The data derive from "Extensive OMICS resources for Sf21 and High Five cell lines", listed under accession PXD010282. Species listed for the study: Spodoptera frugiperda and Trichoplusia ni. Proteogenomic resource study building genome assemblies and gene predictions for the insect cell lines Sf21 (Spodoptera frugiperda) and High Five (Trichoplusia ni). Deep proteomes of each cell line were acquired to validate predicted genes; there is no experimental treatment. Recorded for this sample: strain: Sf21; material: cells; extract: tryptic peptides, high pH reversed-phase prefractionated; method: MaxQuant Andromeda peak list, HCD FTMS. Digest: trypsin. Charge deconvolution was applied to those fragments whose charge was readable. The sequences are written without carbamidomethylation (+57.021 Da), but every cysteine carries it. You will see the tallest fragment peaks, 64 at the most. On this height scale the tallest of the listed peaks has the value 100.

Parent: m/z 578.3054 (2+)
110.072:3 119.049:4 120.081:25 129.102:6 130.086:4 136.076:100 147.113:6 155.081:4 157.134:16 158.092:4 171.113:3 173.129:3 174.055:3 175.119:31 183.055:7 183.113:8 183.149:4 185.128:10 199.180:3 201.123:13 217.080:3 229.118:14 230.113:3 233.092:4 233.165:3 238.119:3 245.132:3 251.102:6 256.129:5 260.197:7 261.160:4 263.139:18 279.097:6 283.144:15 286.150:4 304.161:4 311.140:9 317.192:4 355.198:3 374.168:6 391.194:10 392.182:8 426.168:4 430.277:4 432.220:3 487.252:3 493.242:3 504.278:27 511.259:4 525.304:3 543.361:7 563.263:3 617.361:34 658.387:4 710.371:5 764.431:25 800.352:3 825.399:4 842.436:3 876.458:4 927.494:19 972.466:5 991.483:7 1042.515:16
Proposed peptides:
1. LDYFIISER - near certain, 99%
PTMs: none
Chemical formula: C54H82N12O16
Mass error: -0.8 ppm
Explained intensity: 67%
Neutral mass: 1154.596 Da
Fragment annotation: y_1 (175.12); y_2 (304.16); y_3 (391.19); y_4 (504.28); y_5 (617.36); y_6 (764.43); y_7 (927.49); y_8 (1042.52); b_2 (229.12); b_3 (392.18); y_1-NH3 (158.09); y_2-H2O (286.15); y_4-NH3 (487.25); b_3-H2O (374.17); a_2 (201.12); internal-SE (217.08); internal-FI-CO (233.17); internal-DY-CO (251.10); internal-FI (261.16); internal-DY (279.10); internal-YF-CO (283.14); internal-YF (311.14); internal-DYF (426.17); imm. F (120.08); imm. Y (136.08)